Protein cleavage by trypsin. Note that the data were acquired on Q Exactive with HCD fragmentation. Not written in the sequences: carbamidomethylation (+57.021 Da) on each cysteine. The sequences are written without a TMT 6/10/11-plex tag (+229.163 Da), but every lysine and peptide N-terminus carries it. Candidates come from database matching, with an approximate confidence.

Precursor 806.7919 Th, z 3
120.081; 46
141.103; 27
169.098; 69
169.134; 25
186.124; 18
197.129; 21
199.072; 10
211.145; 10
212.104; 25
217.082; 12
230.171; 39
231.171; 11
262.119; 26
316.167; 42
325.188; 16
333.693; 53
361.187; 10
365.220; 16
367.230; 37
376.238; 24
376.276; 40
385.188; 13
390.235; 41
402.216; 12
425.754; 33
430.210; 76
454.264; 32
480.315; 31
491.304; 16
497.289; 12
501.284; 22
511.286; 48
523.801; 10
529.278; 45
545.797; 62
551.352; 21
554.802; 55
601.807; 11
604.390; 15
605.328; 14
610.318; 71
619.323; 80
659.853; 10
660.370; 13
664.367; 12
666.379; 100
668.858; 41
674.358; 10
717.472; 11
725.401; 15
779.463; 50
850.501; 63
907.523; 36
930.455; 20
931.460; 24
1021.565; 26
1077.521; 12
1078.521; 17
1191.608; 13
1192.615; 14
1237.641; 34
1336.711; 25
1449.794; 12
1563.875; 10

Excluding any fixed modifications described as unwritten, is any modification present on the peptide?
No, nothing to report.

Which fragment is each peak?
231.171 y2, 660.370 y6, 367.230 b1, 480.315 b2, 551.352 b3, 666.379 b4, 333.693 b4^2, 779.463 b5, 390.235 b5^2, 850.501 b6, 425.754 b6^2, 907.523 b7, 454.264 b7^2, 1021.565 b8, 511.286 b8^2, 554.802 b9^2, 1237.641 b10, 619.323 b10^2, 1336.711 b11, 668.858 b11^2, 1449.794 b12, 725.401 b12^2, 545.797 b9-18^2, 610.318 b10-18^2, 659.853 b11-18^2, 141.103 internal-PA-28, 169.098 internal-PA, 169.134 internal-PV-28, 197.129 internal-PV, 199.072 internal-SE-18, 211.145 internal-LP, 217.082 internal-SE, 262.119 internal-FN, 316.167 internal-PAF, 361.187 internal-FNV, 365.220 internal-PVPA, 430.210 internal-PAFN, 529.278 internal-PAFNV, 120.081 immonium F, 230.171 intact tag

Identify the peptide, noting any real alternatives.
1. HIADLAGNSEVILPVPAFNVI	almost certain, 99%

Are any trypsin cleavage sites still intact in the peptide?
There are none.